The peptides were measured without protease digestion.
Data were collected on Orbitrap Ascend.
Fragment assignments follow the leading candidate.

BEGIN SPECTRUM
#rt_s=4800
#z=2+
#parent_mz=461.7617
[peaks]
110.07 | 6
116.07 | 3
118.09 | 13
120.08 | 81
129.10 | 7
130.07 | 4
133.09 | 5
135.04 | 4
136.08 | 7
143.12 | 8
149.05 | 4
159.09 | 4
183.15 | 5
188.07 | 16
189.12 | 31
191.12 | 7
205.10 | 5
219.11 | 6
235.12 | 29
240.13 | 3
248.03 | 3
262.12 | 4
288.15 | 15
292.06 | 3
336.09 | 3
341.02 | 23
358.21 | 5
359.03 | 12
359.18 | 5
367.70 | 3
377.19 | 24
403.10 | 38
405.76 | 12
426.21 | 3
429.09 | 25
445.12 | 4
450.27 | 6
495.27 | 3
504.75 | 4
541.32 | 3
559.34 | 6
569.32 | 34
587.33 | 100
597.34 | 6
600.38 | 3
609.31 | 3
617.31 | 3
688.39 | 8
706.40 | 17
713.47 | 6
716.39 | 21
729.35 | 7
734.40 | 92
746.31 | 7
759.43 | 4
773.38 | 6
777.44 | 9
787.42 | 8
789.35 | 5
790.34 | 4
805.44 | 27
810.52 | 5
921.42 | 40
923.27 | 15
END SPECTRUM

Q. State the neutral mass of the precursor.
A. Evaluating 2 × (m/z − 1.00728) gives 921.509 Da.

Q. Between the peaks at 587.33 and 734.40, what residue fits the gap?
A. The interval measures 147.07 and matches phenylalanine (F), residue mass 147.07.

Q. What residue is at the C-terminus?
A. The residue is valine (V).

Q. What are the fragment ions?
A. 110.07 (imm(H)), 118.09 (y1), 120.08 (imm(F)), 189.12 (y2), 191.12 (FA-CO internal), 219.11 (FA internal), 235.12 (b2), 240.13 (PAA internal), 288.15 (b3-H2O), 358.21 (PLF internal), 359.18 (b4-H2O), 367.70 (b7^2), 377.19 (b4), 450.27 (PAAPL internal), 559.34 (a6), 569.32 (b6-H2O), 587.33 (b6), 597.34 (PAAPLF internal), 706.40 (a7), 716.39 (b7-H2O), 734.40 (b7), 777.44 (a8), 787.42 (b8-H2O), 805.44 (b8)

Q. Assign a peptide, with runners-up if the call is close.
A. HPAAPLFAV - confident

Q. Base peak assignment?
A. The ion observed at m/z 587.33 is b6. It represents the first 6 residues (HPAAPL), charge 1+.

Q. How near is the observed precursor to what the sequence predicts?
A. The m/z calculates to 461.7609, so the error is +1.7 ppm.